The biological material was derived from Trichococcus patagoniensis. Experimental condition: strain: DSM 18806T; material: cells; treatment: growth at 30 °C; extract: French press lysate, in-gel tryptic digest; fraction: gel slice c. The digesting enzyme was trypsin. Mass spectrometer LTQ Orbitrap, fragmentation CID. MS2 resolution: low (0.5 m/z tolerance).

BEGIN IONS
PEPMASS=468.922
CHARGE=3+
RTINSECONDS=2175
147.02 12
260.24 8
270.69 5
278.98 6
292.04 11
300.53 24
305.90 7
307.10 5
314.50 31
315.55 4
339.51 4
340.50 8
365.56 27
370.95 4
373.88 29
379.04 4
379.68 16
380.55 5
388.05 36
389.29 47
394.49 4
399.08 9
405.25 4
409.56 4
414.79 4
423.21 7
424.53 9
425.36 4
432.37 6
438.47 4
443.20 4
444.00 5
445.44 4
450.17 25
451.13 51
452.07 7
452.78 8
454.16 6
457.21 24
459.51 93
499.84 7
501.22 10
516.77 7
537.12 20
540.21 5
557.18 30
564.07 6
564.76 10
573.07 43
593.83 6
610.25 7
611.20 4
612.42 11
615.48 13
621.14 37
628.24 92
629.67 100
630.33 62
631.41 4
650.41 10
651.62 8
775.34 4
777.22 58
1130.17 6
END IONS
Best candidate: KNAENAFEQLLK
Match confidence: confident
Lower-ranked matches: none found
PTMs: none | Elemental formula: C62H101N17O20 | Calculated monoisotopic mass: 1403.7409 Da | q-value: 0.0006 | Protein: Glutamate 5-kinase (proB, A0A2T5IFU8) | Protein positions: 122-133 | Taxon: Trichococcus patagoniensis | Precursor neutral mass: 1403.744 Da | Residues the ladder does not order: K1-E4
Ion assignments: 147.02 (y_1), 260.24 (y_2), 501.22 (y_4), 630.33 (y_5), 777.22 (y_6), 389.29 (y_6++), 424.53 (y_7++), 443.20 (b_4), 557.18 (b_5), 628.24 (b_6), 314.50 (b_6++), 775.34 (b_7), 388.05 (b_7++), 452.78 (b_8++), 516.77 (b_9++), 573.07 (b_10++), 629.67 (b_11++), 537.12 (y_9-H2O++), 540.21 (b_5-NH3), 610.25 (b_6-H2O), 379.68 (b_7-NH3++ or b_7-H2O++), 564.76 (b_10-NH3++ or b_10-H2O++), 631.41 (y_5 isotope)